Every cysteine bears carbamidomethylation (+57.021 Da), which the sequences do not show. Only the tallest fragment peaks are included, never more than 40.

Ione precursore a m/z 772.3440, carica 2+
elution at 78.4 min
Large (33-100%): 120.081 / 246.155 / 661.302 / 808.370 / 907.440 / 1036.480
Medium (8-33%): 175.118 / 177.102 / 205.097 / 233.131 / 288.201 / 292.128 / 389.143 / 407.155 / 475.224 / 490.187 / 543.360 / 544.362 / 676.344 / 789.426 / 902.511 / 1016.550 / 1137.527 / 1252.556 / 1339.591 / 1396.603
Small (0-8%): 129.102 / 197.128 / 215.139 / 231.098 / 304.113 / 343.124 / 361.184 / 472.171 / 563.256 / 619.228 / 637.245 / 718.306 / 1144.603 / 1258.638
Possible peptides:
  FGSDTEVFWNDAR	0.99
Formula: C69H94N18O23; Theoretical neutral mass: 1542.6739 Da; Intensity explained: 77%; Backbone bonds with an ion: 12 of 12; Protein's organism: Marchantia polymorpha; Order taken from the database: none
Fragment assignments: 120.081 = imm. F | 175.118 = y1 | 177.102 = a2 | 205.097 = b2 | 231.098 = internal TE | 246.155 = y2 | 292.128 = b3 | 304.113 = internal SDT | 361.184 = y3 | 389.143 = b4-H2O | 407.155 = b4 | 475.224 = y4 | 490.187 = b5-H2O | 619.228 = b6-H2O | 637.245 = b6 | 661.302 = y5 | 718.306 = b7-H2O | 808.370 = y6 | 907.440 = y7 | 1036.480 = y8 | 1137.527 = y9 | 1252.556 = y10 | 1339.591 = y11 | 1396.603 = y12

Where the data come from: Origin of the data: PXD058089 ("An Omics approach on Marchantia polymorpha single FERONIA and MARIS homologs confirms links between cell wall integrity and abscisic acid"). The sample derives from Marchantia polymorpha. Conditions of this sample: run type: fraction series; material: thallus with rhizoids; pooled conditions: Tak-1, Tak-2, Mpfer-1, Mpmri-1; extract: strong cation exchange fractionation; fraction: SCX fraction 8. Protein digestion was performed with trypsin. Instrument: Q Exactive Plus, HCD.